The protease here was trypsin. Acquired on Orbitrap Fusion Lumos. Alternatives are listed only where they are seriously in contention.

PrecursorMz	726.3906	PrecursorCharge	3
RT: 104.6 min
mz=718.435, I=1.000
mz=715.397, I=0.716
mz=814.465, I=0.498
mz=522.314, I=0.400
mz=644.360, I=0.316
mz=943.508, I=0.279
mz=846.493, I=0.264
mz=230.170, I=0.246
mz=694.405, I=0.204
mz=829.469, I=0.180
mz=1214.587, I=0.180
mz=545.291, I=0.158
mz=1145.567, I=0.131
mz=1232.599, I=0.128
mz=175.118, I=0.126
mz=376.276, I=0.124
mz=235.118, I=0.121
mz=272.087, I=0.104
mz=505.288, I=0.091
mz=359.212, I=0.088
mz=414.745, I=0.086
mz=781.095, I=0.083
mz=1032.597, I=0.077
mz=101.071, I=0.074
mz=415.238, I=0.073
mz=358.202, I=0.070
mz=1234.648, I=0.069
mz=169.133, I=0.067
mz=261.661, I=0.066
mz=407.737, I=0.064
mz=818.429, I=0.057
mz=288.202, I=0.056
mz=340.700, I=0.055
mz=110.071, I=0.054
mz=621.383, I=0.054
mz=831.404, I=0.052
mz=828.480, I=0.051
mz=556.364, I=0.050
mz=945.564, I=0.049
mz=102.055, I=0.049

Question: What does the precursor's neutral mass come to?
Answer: Neutral mass = 3 × (m/z − 1.00728) = 2176.150 Da.

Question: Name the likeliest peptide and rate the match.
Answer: [TMT6plex]-EWVAVESDSVQPVPHLR
Confidence in the match: 99%

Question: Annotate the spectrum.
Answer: 175.118 -> y1; 288.202 -> y2; 522.314 -> y4; 261.661 -> y4²⁺; 621.383 -> y5; 718.435 -> y6; 846.493 -> y7; 945.564 -> y8; 1032.597 -> y9; 1234.648 -> y11; 359.212 -> b1; 545.291 -> b2; 644.360 -> b3; 715.397 -> b4; 814.465 -> b5; 943.508 -> b6; 1145.567 -> b8; 1232.599 -> b9; 505.288 -> y4-NH3; 829.469 -> y7-NH3; 415.238 -> y7-NH3²⁺; 1214.587 -> b9-H2O; 235.118 -> int. PH; 101.071 -> imm(Q); 102.055 -> imm(E); 110.071 -> imm(H); 230.170 -> tag ion

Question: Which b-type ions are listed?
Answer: b1, b2, b3, b4, b5, b6, b8 and b9.

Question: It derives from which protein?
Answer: Peptidase M20 dimerisation domain-containing protein (CNDP1, A0ABI7X553), residues 66 to 82.

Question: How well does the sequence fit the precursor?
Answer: The expected m/z is 726.3899, making the error +0.9 ppm.